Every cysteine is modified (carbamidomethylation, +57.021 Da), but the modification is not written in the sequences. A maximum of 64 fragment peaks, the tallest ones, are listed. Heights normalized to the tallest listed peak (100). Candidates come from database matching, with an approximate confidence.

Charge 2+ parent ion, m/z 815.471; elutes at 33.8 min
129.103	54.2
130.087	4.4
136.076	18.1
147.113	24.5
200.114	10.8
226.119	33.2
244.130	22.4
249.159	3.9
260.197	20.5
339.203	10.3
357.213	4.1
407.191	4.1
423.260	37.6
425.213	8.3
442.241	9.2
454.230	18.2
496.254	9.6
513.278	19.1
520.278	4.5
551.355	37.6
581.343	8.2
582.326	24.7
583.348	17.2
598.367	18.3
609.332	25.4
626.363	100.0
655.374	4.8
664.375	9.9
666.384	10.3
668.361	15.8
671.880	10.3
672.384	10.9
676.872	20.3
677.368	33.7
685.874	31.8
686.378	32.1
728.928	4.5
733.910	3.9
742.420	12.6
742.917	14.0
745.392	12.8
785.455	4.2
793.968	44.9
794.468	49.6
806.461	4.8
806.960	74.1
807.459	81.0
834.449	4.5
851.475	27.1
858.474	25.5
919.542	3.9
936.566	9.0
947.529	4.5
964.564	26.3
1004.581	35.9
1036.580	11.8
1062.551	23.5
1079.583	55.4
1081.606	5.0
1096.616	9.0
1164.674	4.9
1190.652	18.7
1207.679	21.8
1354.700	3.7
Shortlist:
1. (+43.01)-RIEAIPQIDKYLK: 0.65
Ions assigned: {"y1": 147.113, "y2": 260.197, "y3": 423.260, "y4": 551.355, "y5": 666.384, "y8": 1004.581, "b1": 200.114, "b3": 442.241, "b4": 513.278, "b5": 626.363, "b7": 851.475, "b8": 964.564, "b9": 1079.583, "b10": 1207.679, "b11^2+": 685.874, "b12^2+": 742.420, "y1-H2O": 129.103, "y1-NH3": 130.087, "b3-NH3": 425.213, "b4-NH3": 496.254, "b5-NH3": 609.332, "b7-NH3": 834.449, "b8-NH3": 947.529, "b9-NH3": 1062.551, "b10-NH3": 1190.652, "b11-H2O^2+": 676.872, "b11-NH3^2+": 677.368, "b12-NH3^2+": 733.910, "a5": 598.367, "a8": 936.566, "precursor-H2O^2+": 806.461, "precursor-NH3^2+": 806.960, "int(PQ)": 226.119, "int(DK)": 244.130, "int(IPQ)": 339.203, "int(IDK)": 357.213, "int(DKY)": 407.191, "int(PQID)": 454.230, "int(IDKY)": 520.278, "int(PQIDK)": 582.326, "int(PQIDKY)": 745.392, "Y immonium": 136.076, "b11^2+ isotope": 686.378, "b12^2+ isotope": 742.917, "precursor-NH3^2+ isotope": 807.459}

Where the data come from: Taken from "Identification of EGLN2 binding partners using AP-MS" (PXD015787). Sample organism: Homo sapiens. The study seeks substrates of the prolyl hydroxylase EglN2 in triple negative breast cancer by trapping enzyme-substrate complexes with DMOG (plus hypoxia) treatment. GST-control or GST-EglN2 pull-downs from HIF-1α-depleted breast cancer cells, under normoxia or hypoxia + DMOG, were analysed by LC-MS/MS to find binding partners. The sample: material: cell lysate GST pull-down; extract: GST affinity purification, tryptic peptides. Digested with trypsin. The fragmentation method was HCD, and the measurements were made on Q Exactive.